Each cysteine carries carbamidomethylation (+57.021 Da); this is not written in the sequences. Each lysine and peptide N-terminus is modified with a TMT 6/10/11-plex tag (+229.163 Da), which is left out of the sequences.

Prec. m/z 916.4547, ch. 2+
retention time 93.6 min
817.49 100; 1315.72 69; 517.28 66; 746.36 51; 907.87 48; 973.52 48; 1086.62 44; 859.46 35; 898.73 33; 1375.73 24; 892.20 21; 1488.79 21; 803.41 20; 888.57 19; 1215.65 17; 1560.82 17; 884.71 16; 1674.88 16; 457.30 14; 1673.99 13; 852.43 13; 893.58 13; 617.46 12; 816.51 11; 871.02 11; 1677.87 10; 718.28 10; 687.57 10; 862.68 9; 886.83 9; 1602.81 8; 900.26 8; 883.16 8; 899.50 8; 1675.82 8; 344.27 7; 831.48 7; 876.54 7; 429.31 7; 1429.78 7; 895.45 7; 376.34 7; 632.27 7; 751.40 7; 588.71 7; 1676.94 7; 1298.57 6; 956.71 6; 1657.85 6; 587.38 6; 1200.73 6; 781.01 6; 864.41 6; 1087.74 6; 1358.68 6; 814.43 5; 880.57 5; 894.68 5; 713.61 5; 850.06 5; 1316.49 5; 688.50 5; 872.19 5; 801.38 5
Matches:
1) NLCEININDNMPR | 0.99
Chemical formula: C72[13C]4H127N22[15N]O25S2
Calculated monoisotopic mass: 1830.8919 Da
Cleavages seen: 12 of 12
Taxon: Homo sapiens
Order not shown by the fragments: none
Peak assignments: y4 = 517.28 | y5 = 632.27 | y6 = 746.36 | y7 = 859.46 | y8 = 973.52 | y9 = 1086.62 | y10 = 1215.65 | y11 = 1375.73 | y12 = 1488.79 | b1 = 344.27 | b2 = 457.30 | b3 = 617.46 | b8 = 1200.73 | b9 = 1315.72 | b10 = 1429.78 | b11 = 1560.82 | b12 = 1657.85 | y11-NH3 = 1358.68 | a2 = 429.31 | a4 = 718.28 | a5 = 831.48 | prec-H2O++ = 907.87 | y9 iso1 = 1087.74

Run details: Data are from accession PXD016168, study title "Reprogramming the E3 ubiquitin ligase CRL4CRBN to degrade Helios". The sample analysed here came from Homo sapiens. Recorded for this sample: run type: fraction series; strain: Jurkat; material: cells; health: T-cell acute lymphoblastic leukemia cell line; time: 4 hours; tmt channels: vehicle (DMSO) x3, ALV1 1 µM, ALV2 1 µM; fraction: 16. Protein cleavage by trypsin. MS/MS on Orbitrap Fusion Lumos, fragmentation by CID. Fragment masses are of low resolution, good to about 0.5 m/z.